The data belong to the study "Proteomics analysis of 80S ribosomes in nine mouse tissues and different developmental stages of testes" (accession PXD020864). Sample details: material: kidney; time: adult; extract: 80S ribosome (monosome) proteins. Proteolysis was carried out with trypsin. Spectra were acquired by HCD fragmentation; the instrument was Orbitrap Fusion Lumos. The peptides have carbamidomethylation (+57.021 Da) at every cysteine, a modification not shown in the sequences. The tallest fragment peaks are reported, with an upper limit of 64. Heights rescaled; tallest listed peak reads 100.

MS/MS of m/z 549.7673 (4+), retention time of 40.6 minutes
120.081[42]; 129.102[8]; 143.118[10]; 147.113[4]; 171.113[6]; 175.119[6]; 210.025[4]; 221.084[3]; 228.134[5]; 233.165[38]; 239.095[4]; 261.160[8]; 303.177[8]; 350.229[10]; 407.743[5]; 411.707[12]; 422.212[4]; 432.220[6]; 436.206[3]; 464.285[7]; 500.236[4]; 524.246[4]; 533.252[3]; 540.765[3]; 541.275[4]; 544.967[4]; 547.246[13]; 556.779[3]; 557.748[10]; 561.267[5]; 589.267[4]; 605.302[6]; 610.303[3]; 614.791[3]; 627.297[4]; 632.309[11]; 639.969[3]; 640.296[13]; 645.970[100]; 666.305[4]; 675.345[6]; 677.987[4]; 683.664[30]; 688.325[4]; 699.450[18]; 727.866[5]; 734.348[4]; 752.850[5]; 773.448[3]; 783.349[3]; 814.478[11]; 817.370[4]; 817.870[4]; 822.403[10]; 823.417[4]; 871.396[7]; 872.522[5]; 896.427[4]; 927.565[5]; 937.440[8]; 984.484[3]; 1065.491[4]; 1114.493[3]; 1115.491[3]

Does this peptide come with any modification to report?
No, there is none to report.

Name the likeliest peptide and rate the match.
FLGLYRDEHQDFKDEQR - 99%

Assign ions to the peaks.
  645.97 y15³⁺
  120.08 Imm-F
  233.17 a2
  683.66 y16³⁺
  547.25 y4
  411.71 y6²⁺
  143.12 int(LG-CO)
  822.40 y6
  261.16 b2
  303.18 y2
  937.44 y7
  675.35 y5
  171.11 int(LG)
  175.12 y1
  432.22 y3
  752.85 b12-NH3²⁺
  1065.49 y8
  666.31 y10²⁺
  589.27 y13³⁺
  524.25 y8-H2O²⁺
  533.25 y8²⁺